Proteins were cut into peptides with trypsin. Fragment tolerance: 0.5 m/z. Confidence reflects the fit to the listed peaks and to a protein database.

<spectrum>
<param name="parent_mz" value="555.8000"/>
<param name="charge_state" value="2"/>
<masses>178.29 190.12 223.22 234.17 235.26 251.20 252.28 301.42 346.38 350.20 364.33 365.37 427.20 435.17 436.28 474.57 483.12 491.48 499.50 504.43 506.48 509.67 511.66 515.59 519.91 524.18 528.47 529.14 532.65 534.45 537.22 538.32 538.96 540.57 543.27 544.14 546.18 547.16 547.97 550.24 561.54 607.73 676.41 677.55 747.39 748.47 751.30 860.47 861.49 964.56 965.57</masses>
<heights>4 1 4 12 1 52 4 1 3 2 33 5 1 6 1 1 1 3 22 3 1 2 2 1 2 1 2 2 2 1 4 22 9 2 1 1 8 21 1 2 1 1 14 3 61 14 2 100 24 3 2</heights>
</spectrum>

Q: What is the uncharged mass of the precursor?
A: 1109.585 Da, obtained as 2 × (m/z − 1.00728).

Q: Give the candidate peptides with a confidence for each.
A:
  LHIADNSGGVK - 99%

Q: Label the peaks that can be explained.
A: 676.41: y7, 747.39: y8, 860.47: y9, 499.50: y10++, 251.20: b2, 364.33: b3, 435.17: b4, 550.24: b5, 964.56: b10, 234.17: b2-NH3, 346.38: b3-H2O, 223.22: a2, 547.16: precursor-H2O++, 365.37: b3 isotope, 436.28: b4 isotope, 677.55: y7 isotope, 748.47: y8 isotope, 861.49: y9 isotope, 965.57: b10 isotope

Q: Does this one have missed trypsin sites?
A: Missed sites: 0.

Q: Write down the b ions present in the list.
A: b2, b3, b4, b5 and b10.